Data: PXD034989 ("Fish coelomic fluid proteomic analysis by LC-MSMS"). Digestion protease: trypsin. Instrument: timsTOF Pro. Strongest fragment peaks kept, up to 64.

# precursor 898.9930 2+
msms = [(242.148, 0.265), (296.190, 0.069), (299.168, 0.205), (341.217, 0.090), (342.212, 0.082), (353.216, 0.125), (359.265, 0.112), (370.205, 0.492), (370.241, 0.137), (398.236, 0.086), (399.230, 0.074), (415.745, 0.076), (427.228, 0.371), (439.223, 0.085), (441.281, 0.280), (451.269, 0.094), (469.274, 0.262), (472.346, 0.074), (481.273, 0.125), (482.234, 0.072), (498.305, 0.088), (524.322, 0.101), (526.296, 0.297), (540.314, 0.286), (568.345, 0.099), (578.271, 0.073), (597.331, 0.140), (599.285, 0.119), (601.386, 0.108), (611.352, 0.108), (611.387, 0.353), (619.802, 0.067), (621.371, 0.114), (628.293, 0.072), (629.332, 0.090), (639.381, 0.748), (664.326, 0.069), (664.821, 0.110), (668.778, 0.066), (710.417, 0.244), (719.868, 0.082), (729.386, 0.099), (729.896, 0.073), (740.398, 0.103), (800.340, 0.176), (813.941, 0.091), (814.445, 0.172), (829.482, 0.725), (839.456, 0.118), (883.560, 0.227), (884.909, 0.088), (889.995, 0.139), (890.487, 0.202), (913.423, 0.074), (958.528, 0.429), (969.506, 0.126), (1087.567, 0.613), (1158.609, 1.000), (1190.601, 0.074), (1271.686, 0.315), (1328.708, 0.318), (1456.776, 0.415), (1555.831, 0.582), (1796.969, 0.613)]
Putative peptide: AVAVGAGIAEEPMEIIVK (confidence 0.50); else AVAVGAGLAEEPMEIIVK (confidence 0.50)
The sequence fits with Ile and with Leu.
Peak identities under the best match: 359.27 y3, 472.35 y4, 601.39 y5, 829.48 y7, 958.53 y8, 1087.57 y9, 1158.61 y10, 1271.69 y11, 1328.71 y12, 1456.78 y14, 1555.83 y15, 813.94 y16^2, 242.15 b3, 341.22 b4, 398.24 b5, 469.27 b6, 526.30 b7, 639.38 b8, 710.42 b9, 839.46 b10, 451.27 b6-H2O, 621.37 b8-H2O, 370.24 a5, 441.28 a6, 498.31 a7, 611.39 a8, 890.00 p-H2O^2, 890.49 p-NH3^2, 1796.97 p, 299.17 int(AVGA), 814.45 y16^2 iso1